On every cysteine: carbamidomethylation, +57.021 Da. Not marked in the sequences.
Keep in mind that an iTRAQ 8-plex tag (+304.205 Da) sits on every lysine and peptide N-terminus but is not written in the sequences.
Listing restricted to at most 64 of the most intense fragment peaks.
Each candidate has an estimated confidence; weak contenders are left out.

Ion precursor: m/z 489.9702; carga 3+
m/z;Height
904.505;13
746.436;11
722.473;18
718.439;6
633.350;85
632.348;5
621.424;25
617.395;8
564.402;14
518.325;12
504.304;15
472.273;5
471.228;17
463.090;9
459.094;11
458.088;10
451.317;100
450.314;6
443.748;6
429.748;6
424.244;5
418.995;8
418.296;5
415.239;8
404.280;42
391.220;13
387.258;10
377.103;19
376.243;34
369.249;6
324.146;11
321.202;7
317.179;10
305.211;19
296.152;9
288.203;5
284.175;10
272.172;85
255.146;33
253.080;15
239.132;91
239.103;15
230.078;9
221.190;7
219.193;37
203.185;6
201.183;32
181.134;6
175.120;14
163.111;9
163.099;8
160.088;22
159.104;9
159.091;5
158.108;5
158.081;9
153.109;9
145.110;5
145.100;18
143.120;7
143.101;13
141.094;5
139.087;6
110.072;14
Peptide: VNDLTGIK, very high, 99%
Mods: only the fixed ones; Error: -2.1 ppm; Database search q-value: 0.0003; Protein's organism: Penaeus vannamei; Neutral mass: 1466.889 Da; Residues the ladder does not order: none
Peak labels:
tag ion 305.21
b1 404.28
y1 451.32
b2 518.33
y2 564.40
y3 621.42
b3 633.35
a4 718.44
y4 722.47
b4 746.44
b6 904.51

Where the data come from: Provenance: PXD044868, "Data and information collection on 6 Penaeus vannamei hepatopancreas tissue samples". The analysed material came from Penaeus vannamei. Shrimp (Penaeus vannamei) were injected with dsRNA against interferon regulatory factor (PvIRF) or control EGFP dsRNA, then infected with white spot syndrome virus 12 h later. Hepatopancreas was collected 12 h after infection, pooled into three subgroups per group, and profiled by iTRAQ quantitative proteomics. Conditions of this sample: material: hepatopancreas; treatment: white spot syndrome virus infection; time: 12 h post infection. Protein cleavage by trypsin. Tandem mass spectra were obtained on Q Exactive HF.